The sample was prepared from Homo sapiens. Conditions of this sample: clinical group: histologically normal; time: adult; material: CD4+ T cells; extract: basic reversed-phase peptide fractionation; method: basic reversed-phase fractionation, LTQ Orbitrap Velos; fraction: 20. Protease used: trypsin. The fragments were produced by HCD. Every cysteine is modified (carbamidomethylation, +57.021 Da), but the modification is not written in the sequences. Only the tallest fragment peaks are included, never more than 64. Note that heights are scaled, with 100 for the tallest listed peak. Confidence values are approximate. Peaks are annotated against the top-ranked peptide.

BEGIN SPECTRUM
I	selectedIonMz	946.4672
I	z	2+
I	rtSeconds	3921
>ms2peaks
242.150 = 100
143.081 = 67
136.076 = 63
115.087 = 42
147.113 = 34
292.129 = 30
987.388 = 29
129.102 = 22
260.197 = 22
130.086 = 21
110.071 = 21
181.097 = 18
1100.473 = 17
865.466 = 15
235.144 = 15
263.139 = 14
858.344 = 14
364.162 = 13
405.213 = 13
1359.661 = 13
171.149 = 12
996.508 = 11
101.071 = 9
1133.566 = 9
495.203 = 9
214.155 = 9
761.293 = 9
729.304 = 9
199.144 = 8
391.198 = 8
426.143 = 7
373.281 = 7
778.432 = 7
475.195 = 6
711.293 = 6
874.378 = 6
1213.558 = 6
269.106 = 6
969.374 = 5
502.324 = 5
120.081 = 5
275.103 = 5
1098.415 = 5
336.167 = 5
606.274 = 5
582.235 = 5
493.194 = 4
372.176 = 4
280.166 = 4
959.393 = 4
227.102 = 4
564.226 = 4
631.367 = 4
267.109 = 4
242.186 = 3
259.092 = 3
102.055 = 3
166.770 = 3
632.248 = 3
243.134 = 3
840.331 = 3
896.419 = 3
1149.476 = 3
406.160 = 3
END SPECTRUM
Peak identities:
| m/z | ion |
|---|---|
| 147.113 | y1 |
| 260.197 | y2 |
| 373.281 | y3 |
| 502.324 | y4 |
| 631.367 | y5 |
| 778.432 | y6 |
| 865.466 | y7 |
| 996.508 | y8 |
| 1133.566 | y9 |
| 1359.661 | y11 |
| 143.081 | b1 |
| 242.150 | b2 |
| 405.213 | b3 |
| 896.419 | b7 |
| 129.102 | y1-H2O |
| 130.086 | y1-NH3 |
| 242.186 | y2-H2O |
| 115.087 | a1 |
| 214.155 | a2 |
| 227.102 | PE internal |
| 235.144 | VY-CO internal |
| 243.134 | EL internal |
| 259.092 | EE internal |
| 263.139 | VY internal |
| 267.109 | EH internal |
| 269.106 | HM internal |
| 292.129 | YQ internal |
| 364.162 | PEH internal |
| 372.176 | EEL internal |
| 391.198 | VYQ internal |
| 406.160 | FEE internal |
| 493.194 | SFEE internal |
| 495.203 | PEHM internal |
| 582.235 | PEHMS internal |
| 729.304 | PEHMSF internal |
| 101.071 | Q immonium |
| 102.055 | E immonium |
| 110.071 | H immonium |
| 120.081 | F immonium |
| 136.076 | Y immonium |
Top candidate: [Carbamyl]-VVYQPEHMSFEELLK (confidence 99%)
Calculated monoisotopic mass: 1890.9186 Da; Bonds covered: 13 of 14; Protein: Mitochondrial peptide methionine sulfoxide reductase (MSRA, Q9UJ68); Location: 121-135; Organism: Homo sapiens; Neutral mass: 1890.920 Da; Stretches of unproven order: P5-E6